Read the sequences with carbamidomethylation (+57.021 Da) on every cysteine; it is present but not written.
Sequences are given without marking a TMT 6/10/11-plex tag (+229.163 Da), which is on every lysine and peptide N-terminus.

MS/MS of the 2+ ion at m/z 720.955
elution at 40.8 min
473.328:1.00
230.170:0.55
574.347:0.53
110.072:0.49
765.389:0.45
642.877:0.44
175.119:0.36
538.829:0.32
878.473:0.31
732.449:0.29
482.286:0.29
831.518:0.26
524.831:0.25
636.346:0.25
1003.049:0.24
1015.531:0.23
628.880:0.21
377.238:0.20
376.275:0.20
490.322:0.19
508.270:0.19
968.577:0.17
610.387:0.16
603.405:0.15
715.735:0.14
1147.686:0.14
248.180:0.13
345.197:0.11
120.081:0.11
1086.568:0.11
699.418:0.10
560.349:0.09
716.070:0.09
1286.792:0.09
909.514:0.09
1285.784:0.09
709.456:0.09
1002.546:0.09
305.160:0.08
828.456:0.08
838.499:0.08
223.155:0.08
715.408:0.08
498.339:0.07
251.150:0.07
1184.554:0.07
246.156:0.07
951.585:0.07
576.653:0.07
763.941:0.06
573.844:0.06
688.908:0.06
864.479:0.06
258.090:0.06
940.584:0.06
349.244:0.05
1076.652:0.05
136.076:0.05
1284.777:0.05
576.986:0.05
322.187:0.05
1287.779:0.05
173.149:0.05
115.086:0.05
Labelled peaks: {"473.328": "y2", "230.170": "tag ion", "110.072": "immonium H", "732.449": "b4", "831.518": "b5", "377.238": "b1", "376.275": "y1", "490.322": "b2", "968.577": "b6", "610.387": "y3", "603.405": "b3", "120.081": "immonium F", "709.456": "y4", "838.499": "y5", "951.585": "y6", "940.584": "a6", "349.244": "a1"}
Best candidate: FLLEVHPK - 99%
Molecular formula: C64[13C]8H115N13[15N]2O15; Explained intensity: 38%; Bond coverage: 7 of 7; Order not fixed by the main ion series: none
Likely also present: DKFNLAHIESGGIFR, charge 3, m/z 721.41; its peaks: y1 175.119, y2 322.187, y6 636.346, y7 765.389, y8 878.473, y9 1015.531, b5 1076.652, y10 1086.568, b6 1147.686

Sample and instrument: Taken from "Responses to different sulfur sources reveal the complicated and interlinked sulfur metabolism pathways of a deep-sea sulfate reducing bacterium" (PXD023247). Origin (species): Oceanidesulfovibrio marinus. Sample details: run type: fraction series; strain: CS1; material: cells. Digestion was done with trypsin. Acquisition: HCD on Q Exactive Plus.